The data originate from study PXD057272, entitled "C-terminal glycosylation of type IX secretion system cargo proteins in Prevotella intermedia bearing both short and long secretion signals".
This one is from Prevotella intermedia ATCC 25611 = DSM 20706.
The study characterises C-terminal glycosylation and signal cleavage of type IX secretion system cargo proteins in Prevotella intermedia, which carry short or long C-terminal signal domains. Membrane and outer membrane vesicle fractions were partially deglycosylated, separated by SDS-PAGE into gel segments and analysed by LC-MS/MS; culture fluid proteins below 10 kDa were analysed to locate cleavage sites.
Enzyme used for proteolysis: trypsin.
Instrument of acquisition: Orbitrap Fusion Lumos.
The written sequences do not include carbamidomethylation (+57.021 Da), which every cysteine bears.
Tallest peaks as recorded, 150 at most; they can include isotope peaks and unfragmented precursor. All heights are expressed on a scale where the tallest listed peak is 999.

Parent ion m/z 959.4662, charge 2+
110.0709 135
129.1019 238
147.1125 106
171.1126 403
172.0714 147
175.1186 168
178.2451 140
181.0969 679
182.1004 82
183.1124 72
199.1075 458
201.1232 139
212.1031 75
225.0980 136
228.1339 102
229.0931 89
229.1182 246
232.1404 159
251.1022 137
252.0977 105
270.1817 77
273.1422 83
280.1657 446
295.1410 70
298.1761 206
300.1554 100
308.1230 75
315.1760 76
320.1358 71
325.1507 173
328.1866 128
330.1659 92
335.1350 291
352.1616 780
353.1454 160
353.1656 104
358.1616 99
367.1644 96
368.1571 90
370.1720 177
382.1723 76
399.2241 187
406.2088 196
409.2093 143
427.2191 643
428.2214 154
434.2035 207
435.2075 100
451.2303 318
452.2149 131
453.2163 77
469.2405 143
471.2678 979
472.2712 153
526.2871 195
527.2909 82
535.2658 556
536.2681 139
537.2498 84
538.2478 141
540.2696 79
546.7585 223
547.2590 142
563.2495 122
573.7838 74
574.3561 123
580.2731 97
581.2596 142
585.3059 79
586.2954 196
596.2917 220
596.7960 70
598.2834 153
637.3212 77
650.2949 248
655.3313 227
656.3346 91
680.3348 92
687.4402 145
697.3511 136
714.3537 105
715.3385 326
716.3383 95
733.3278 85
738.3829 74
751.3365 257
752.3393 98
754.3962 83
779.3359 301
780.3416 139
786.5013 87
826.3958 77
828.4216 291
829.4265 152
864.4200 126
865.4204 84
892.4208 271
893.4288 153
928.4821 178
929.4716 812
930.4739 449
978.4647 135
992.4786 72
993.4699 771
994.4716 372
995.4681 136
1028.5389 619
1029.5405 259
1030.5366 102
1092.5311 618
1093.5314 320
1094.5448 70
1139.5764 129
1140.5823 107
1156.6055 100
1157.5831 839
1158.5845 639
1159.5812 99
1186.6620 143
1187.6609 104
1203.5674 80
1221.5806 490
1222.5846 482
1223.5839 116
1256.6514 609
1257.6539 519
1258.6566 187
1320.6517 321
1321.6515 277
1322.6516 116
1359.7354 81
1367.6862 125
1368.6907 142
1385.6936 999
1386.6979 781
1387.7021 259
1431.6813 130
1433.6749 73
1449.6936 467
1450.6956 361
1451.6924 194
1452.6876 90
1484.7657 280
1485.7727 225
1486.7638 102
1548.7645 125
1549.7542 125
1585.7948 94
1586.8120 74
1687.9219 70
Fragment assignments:
m/z 175.12: y1 +R
m/z 232.14: y2 +G
m/z 535.27: y5 +GVM(+15.99)
m/z 650.29: y6 +N(+0.98)
m/z 779.34: y7 +E
m/z 892.42: y8 +L
m/z 993.47: y9 +T
m/z 1092.53: y10 +V
m/z 1221.58: y11 +E
m/z 1320.65: y12 +V
m/z 1449.69: y13 +E
m/z 1548.76: y14 +V
m/z 172.07: b2 +GN
m/z 370.17: b4 +PT
m/z 469.24: b5 +V
m/z 598.28: b6 +E
m/z 697.35: b7 +V
m/z 826.40: b8 +E
m/z 315.18: y3-64
m/z 471.27: y5-64
m/z 586.30: y6-64
m/z 715.34: y7-64
m/z 828.42: y8-64
m/z 929.47: y9-64
m/z 1028.54: y10-64
m/z 1157.58: y11-64
m/z 1203.57: y11-18
m/z 1256.65: y12-64
m/z 1385.69: y13-64
m/z 1431.68: y13-18
m/z 1484.77: y14-64
m/z 252.10: b3-17
m/z 352.16: b4-18
m/z 353.15: b4-17
m/z 451.23: b5-18
m/z 452.21: b5-17
m/z 580.27: b6-18
m/z 581.26: b6-17
m/z 280.17: internal PTV-18
m/z 298.18: internal PTV
m/z 328.19: internal VEV
m/z 330.17: internal TVE
m/z 358.16: internal EVE
m/z 427.22: internal PTVE
m/z 526.29: internal PTVEV
m/z 655.33: internal PTVEVE
m/z 353.17: b4-18 isotope
m/z 428.22: internal PTVE isotope
m/z 453.22: b5-17 isotope
m/z 472.27: y5-64 isotope
m/z 527.29: internal PTVEV isotope
m/z 536.27: y5 isotope
m/z 656.33: internal PTVEVE isotope
m/z 716.34: y7-64 isotope
m/z 780.34: y7 isotope
m/z 829.43: y8-64 isotope
m/z 893.43: y8 isotope
m/z 930.47: y9-64 isotope
m/z 994.47: y9 isotope
m/z 995.47: y9 2nd isotope
m/z 1029.54: y10-64 isotope
m/z 1030.54: y10-64 2nd isotope
m/z 1093.53: y10 isotope
m/z 1158.58: y11-64 isotope
m/z 1159.58: y11-64 2nd isotope
m/z 1222.58: y11 isotope
m/z 1223.58: y11 2nd isotope
m/z 1257.65: y12-64 isotope
m/z 1258.66: y12-64 2nd isotope
m/z 1321.65: y12 isotope
m/z 1322.65: y12 2nd isotope
m/z 1386.70: y13-64 isotope
m/z 1387.70: y13-64 2nd isotope
m/z 1450.70: y13 isotope
m/z 1451.69: y13 2nd isotope
m/z 1452.69: y13 3rd isotope
m/z 1485.77: y14-64 isotope
m/z 1486.76: y14-64 2nd isotope
Candidates, best first:
#1 GNPTVEVEVTLEN(+0.98)GVM(+15.99)GR (0.99)
Modifications: deamidation on N13 and oxidation on M16 | Molecular formula: C79H132N22O31S | Error: +1.5 ppm | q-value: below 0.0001 | Protein match: Enolase (eno, A0A2A6EF08) | Residues whose order the peaks leave open: G1-N2, P3-T4, G14-M16